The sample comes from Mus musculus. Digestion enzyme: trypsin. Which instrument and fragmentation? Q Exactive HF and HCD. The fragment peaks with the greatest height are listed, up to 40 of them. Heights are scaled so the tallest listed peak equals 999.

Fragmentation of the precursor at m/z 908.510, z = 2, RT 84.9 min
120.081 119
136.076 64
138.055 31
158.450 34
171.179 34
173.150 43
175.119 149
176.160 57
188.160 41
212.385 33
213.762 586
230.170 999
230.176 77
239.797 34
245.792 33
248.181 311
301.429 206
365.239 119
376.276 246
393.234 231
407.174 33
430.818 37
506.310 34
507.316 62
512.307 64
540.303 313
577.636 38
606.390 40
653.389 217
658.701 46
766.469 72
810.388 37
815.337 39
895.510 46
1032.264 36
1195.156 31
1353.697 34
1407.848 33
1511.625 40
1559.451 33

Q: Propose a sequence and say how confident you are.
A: [TMT6plex]-YFLLENNSVMK[TMT6plex] - high, 99%

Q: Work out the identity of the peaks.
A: {"imm. F": 120.081, "imm. Y": 136.076, "tag ion": 230.170, "a1": 365.239, "y1": 376.276, "b1": 393.234, "y2": 507.316, "a2": 512.307, "b2": 540.303, "y3": 606.390, "b3": 653.389, "b4": 766.469, "b5": 895.510}

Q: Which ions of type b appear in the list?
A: b1, b2, b3, b4 and b5.